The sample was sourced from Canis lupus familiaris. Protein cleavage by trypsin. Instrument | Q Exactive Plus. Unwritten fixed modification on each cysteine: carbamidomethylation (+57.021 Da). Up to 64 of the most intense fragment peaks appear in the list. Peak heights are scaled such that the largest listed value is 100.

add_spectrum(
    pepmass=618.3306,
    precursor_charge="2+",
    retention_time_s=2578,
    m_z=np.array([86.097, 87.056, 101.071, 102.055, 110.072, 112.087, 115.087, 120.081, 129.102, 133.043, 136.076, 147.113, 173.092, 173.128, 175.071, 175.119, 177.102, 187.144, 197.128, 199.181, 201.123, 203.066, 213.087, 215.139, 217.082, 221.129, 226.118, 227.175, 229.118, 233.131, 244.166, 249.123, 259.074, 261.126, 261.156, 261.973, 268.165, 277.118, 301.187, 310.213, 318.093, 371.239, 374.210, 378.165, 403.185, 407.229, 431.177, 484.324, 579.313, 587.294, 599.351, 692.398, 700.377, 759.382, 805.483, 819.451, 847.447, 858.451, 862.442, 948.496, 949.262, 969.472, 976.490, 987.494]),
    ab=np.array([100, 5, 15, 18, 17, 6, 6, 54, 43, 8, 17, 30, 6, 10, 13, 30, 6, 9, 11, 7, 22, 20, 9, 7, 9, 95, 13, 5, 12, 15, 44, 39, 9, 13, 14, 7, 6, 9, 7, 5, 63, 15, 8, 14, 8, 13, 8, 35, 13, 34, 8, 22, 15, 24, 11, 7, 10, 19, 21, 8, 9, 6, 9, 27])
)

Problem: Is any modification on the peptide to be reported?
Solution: No modification to report.

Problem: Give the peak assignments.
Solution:
imm. L/I: 86.097
b3: 318.093
y2: 244.166
y1-H2O: 129.102
y1: 147.113
y6: 692.398
b2: 203.066
imm. Y: 136.076
a2: 175.071
y3: 407.229
y5: 579.313
y7: 805.483
b4: 431.177
a4: 403.185

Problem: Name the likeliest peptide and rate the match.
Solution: SDDLLIATYPK 0.99
Apparently also in the isolation window: RAPFDLFENK, charge 2, m/z 618.82; its peaks: y2 261.156, b5 587.294, b6 700.377, b7 847.447, b8 976.490